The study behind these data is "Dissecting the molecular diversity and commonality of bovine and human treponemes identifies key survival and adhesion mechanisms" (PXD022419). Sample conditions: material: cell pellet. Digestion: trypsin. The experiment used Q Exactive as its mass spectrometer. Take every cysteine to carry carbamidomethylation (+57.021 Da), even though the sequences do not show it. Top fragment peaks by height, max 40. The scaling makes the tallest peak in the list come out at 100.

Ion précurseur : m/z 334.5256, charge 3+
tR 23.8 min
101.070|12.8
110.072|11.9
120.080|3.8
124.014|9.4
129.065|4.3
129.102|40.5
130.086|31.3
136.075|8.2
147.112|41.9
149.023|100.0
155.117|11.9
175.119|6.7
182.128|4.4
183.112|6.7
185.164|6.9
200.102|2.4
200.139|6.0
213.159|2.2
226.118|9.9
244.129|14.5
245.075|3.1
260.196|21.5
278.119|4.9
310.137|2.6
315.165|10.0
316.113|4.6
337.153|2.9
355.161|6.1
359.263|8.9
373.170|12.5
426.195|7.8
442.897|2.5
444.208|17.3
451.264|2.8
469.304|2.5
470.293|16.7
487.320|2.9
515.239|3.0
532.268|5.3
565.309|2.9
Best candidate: KDEAAQVLK [99%]
Molecular formula: C43H76N12O15 | Cleavages seen: 7 of 8 | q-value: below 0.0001 | Measured neutral mass: 1000.555 Da
Fragment matches: {"101.070": "imm Q", "129.102": "y1-H2O", "130.086": "y1-NH3", "147.112": "y1", "185.164": "int. VL-CO", "200.102": "int. AQ", "213.159": "int. VL", "226.118": "b2-H2O", "244.129": "b2", "245.075": "int. DE", "260.196": "y2", "316.113": "int. DEA", "355.161": "b3-H2O", "359.263": "y3", "373.170": "b3", "426.195": "b4-H2O", "444.208": "b4", "470.293": "y4-NH3", "487.320": "y4", "515.239": "b5"}